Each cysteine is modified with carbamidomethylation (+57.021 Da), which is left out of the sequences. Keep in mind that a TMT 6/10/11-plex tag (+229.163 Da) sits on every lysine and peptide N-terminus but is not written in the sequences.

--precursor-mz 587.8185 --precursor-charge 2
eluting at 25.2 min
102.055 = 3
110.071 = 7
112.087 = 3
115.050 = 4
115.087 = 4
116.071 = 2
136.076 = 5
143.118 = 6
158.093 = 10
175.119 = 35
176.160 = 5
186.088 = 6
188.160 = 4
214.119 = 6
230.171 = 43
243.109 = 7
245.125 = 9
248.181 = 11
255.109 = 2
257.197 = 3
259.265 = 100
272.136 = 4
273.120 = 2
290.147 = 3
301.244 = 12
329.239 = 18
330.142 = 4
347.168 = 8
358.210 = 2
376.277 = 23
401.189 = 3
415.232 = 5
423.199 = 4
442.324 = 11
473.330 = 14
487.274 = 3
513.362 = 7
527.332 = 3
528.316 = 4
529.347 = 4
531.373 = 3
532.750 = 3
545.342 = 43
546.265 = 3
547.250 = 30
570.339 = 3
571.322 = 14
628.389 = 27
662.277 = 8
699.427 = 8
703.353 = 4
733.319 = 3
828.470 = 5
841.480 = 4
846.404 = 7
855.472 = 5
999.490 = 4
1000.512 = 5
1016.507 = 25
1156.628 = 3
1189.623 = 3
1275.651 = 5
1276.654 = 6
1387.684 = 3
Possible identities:
1) VIAN[+0.9840]AEGN[+0.9840]R - high
PTMs: deamidation on N4 and deamidation on N8 | Molecular formula: C46[13C]4H84N13[15N]O18 | Theoretical neutral mass: 1173.6193 Da | Precursor error: +2.7 ppm | Source protein: Chaperone protein DnaK (dnaK, P17820)
Assigned peaks: 175.119: y1, 290.147: y2, 347.168: y3, 547.250: y5, 662.277: y6, 733.319: y7, 846.404: y8, 329.239: b1, 442.324: b2, 513.362: b3, 628.389: b4, 699.427: b5, 828.470: b6, 1000.512: b8, 158.093: y1-NH3, 272.136: y2-H2O, 273.120: y2-NH3, 330.142: y3-NH3, 301.244: a1, 102.055: Imm-E, 112.087: Imm-R-NH3, 230.171: cleaved tag

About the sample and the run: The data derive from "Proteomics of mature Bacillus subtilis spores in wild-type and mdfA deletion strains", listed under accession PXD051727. Source species: Bacillus subtilis PY79. Experimental condition: strain: PY79; material: mature spores; extract: high pH reversed-phase peptide fraction; fraction: 1. Enzymatic digestion was performed using trypsin. Data were collected on Orbitrap Fusion.